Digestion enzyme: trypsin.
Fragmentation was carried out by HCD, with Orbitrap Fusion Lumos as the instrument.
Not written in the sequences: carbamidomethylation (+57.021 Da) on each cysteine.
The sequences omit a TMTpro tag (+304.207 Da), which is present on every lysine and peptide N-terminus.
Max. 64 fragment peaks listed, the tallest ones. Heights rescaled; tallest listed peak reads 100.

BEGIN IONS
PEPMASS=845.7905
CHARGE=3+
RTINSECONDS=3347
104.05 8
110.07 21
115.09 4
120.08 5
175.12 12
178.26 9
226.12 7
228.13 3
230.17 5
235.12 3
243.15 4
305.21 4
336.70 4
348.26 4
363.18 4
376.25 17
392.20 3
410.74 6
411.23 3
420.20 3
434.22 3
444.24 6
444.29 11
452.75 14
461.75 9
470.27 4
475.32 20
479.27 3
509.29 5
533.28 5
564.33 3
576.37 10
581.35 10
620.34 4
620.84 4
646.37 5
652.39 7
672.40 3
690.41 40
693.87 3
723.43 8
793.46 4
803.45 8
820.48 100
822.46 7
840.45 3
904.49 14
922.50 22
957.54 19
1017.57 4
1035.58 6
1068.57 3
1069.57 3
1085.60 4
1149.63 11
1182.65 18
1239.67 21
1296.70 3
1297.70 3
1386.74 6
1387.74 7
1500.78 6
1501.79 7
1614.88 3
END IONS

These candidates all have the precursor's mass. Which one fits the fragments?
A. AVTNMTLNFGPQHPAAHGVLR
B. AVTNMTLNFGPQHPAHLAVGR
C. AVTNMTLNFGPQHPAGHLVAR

A, that is, AVTNMTLNFGPQHPAAHGVLR.

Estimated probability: 0.99
Peak labels:
  820.48 y8
  690.41 b4
  922.50 b6
  110.07 imm H
  1239.67 y12
  475.32 b2
  957.54 y9
  1182.65 y11
  376.25 b1
  904.49 b6-18
  175.12 y1
  444.29 y4
  1149.63 b8
  581.35 y5
  576.37 b3
  104.05 imm M
  723.43 y7
  1501.79 y14 isotope
  1387.74 y13 isotope
  226.12 int PQ
  652.39 y6
  1035.58 b7
  1500.78 y14
  410.74 y8^2+
  1386.74 y13
  533.28 int PAAHGV
  120.08 imm F
  1085.60 y10
  305.21 cleaved tag
  363.18 int PQH
  620.84 y12^2+ isotope
  348.26 a1
  620.34 y12^2+
  1017.57 b7-18
  479.27 y9^2+
  1297.70 b9 isotope
  672.40 b4-18
  1296.70 b9
  420.20 int GPQH
  228.13 int LN
  235.12 int HP
  1069.57 y10-17 isotope
  1068.57 y10-17
  564.33 y5-17
  434.22 int QHPA
  693.87 y13^2+